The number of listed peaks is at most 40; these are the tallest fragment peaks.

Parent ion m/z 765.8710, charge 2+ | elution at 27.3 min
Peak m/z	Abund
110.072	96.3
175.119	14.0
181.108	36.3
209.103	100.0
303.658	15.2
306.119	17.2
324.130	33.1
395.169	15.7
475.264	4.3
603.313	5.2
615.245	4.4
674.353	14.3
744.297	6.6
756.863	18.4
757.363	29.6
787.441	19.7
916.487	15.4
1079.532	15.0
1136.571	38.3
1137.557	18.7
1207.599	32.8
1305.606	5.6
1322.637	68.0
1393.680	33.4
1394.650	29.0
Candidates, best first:
1) HADAGYELAQQTAR, high
PTMs: none | Elemental formula: C64H99N21O23 | Monoisotopic mass: 1529.7223 Da | Mass error: +3.4 ppm | Bonds covered: 11 of 13 | Neutral mass: 1529.727 Da
Peak annotations:
mz,ion
175.119,y1 +R
475.264,y4 +QTA
603.313,y5 +Q
674.353,y6 +A
787.441,y7 +L
916.487,y8 +E
1079.532,y9 +Y
1136.571,y10 +G
1207.599,y11 +A
1322.637,y12 +D
1393.680,y13 +A
209.103,b2 +HA
324.130,b3 +D
395.169,b4 +A
615.245,b6 +GY
744.297,b7 +E
1305.606,y12-NH3
306.119,b3-H2O
181.108,a2
756.863,parent-H2O²⁺
757.363,parent-NH3²⁺
110.072,immonium H

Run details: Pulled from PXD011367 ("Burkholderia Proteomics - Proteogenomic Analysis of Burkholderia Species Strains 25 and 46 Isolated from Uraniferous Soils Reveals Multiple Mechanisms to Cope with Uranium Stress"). The sample was taken from Burkholderia sp. H5.7(2011). Digestion protease: trypsin. Mass spectrometer: Q Exactive.